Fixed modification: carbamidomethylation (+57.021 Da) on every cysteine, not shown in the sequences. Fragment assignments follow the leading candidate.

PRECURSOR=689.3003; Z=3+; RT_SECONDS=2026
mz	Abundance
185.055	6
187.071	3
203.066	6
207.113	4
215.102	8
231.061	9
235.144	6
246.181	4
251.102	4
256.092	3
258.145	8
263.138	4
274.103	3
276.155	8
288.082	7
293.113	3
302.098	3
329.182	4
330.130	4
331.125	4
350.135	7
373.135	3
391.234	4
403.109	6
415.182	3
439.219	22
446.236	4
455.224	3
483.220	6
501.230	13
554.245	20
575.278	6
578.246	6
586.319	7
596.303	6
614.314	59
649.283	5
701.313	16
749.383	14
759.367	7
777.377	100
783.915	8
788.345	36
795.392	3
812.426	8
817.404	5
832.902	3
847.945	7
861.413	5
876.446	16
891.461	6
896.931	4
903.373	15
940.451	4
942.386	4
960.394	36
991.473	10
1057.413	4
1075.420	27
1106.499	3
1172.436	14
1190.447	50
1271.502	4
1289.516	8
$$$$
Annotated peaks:
ion	m/z
y2	276.155
y3	439.219
y4	554.245
y5	701.313
y6	788.345
y7	903.373
y8	960.394
y9	1075.420
y10	1190.447
y11	1289.516
b3	329.182
b5	501.230
b6	614.314
b7	777.377
b8	876.446
b9	991.473
b10	1106.499
y2-H2O	258.145
y8-H2O	942.386
y9-H2O	1057.413
y10-H2O	1172.436
y11-H2O	1271.502
b5-H2O	483.220
b6-H2O	596.303
b7-H2O	759.367
a6	586.319
a7	749.383
internal DS-H2O	185.055
internal EG	187.071
internal DS	203.066
internal VD	215.102
internal DD	231.061
internal YV-CO	235.144
internal YV	263.138
internal DDG	288.082
internal YE	293.113
internal EGD	302.098
internal VDD	330.130
internal DSF	350.135
internal AEGD	373.135
internal DDGD	403.109
internal EGDL	415.182
First choice: KAEGDLYVDDGDSFDYEK
Estimated confidence: very strong
Not ruled out: none close
Share of listed intensity explained: 85%; Protein: alpha-glucosidase (CTHT_0064960, G0SG42); Location: 856-873; Observed mass: 2064.879 Da

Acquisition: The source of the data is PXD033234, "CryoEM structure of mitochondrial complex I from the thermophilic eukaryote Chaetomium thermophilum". The analysed material came from Thermochaetoides thermophila. Digestion of the proteins employed trypsin. The instrument in this experiment was Orbitrap Fusion Lumos; ions were fragmented by HCD.